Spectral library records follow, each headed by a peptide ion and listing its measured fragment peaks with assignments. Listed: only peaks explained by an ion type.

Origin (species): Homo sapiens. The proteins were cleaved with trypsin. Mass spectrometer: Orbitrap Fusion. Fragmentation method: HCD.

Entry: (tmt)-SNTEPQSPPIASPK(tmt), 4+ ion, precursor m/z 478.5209
  230.170 77 tag ion
  237.167 40 y2++
  313.150 7 internal PQS
  317.201 10 b1
  376.275 100 y1
  379.232 6 internal PPIA
  431.246 14 b2
  460.791 5 y7-H2O++
  469.799 8 y7++
  473.328 55 y2
  504.300 15 a3
  514.279 13 b3-H2O
  532.292 26 b3
  543.335 8 y3-NH3
  560.363 15 y3
  613.378 6 y4-H2O
  631.399 14 y4
  633.338 11 a4
  661.333 35 b4
  841.532 8 y6
  973.481 6 b7
Confidence in the match: 99%

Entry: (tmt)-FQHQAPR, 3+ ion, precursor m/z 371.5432
  120.081 9 imm. F
  136.590 5 y2++
  157.108 4 y1-H2O
  158.092 22 y1-NH3
  175.118 100 y1
  230.170 86 tag ion
  255.144 65 y2-NH3
  266.124 6 internal QH
  272.170 54 y2
  304.667 6 y5++
  313.167 7 b3-NH3++
  321.681 16 b3++
  326.179 6 y3-NH3
  343.208 50 y3
  349.241 31 a1
  365.865 8 parent-NH3+++
  377.238 76 b1
  385.710 8 b4++
  453.255 11 y4-H2O
  454.239 31 y4-NH3
  471.267 61 y4
  477.302 33 a2
  505.296 92 b2
  608.323 9 y5
  614.359 9 a3
  642.353 13 b3
Confidence in the match: 99%

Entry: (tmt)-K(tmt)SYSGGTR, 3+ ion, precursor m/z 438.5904
  136.075 16 imm. Y
  158.092 52 y1-NH3
  175.118 97 y1
  230.169 100 tag ion
  259.139 19 y2-NH3
  294.216 27 b1++
  390.206 17 y4
  419.263 25 b3++
  462.783 27 b4++
  477.241 41 y5
  491.288 38 b5++
  519.800 65 b6++
  727.332 45 y7
Confidence in the match: 99%

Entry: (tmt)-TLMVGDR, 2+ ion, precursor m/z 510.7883
  158.092 16 y1-NH3
  173.057 2 internal GD
  175.118 100 y1
  203.120 2 internal MV-CO
  217.136 3 internal LM-CO
  230.169 32 tag ion
  231.116 2 internal MV
  245.130 3 internal LM
  272.125 2 internal VGD
  273.118 8 y2-NH3
  303.222 6 a1
  330.139 12 y3-NH3
  331.217 19 b1
  347.167 6 y3
  416.305 5 a2
  426.290 3 b2-H2O
  429.207 7 y4-NH3
  444.301 33 b2
  446.232 5 y4
  501.782 4 parent-H2O++
  547.346 5 a3
  560.247 3 y5-NH3
  575.340 50 b3
  646.412 3 a4
  674.408 11 b4
  690.358 12 y6
  731.437 8 b5
  846.455 23 b6
Confidence in the match: 99%

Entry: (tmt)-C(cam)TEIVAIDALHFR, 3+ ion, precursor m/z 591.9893
  120.081 4 imm. F
  143.118 2 internal VA-CO
  157.133 9 internal AI-CO
  171.113 2 internal VA
  175.118 18 y1
  185.128 3 internal AI
  223.153 2 internal LH-CO
  229.116 3 internal ID
  230.126 8 y3++
  230.169 11 tag ion
  251.149 2 internal LH
  257.140 4 internal HF-CO
  285.134 4 internal HF
  286.669 1 y4++
  300.155 6 internal AID
  305.159 3 y2-NH3
  322.186 14 y2
  371.191 3 internal AIDA
  379.699 2 y6++
  390.200 8 b1
  436.239 2 y7++
  437.214 4 internal DALH
  442.218 9 y3-NH3
  459.245 15 y3
  473.236 3 b2-H2O
  491.243 9 b2
  572.325 10 y4
  602.281 2 b3-H2O
  620.289 100 b3
  626.339 4 y5-NH3
  643.363 31 y5
  705.373 9 a4
  733.372 69 b4
  741.366 5 y6-NH3
  758.393 38 y6
  804.443 3 a5
  832.442 25 b5
  871.477 16 y7
  903.481 17 b6
  925.495 3 y8-NH3
  942.513 22 y8
  1041.579 5 y9
Confidence in the match: 99%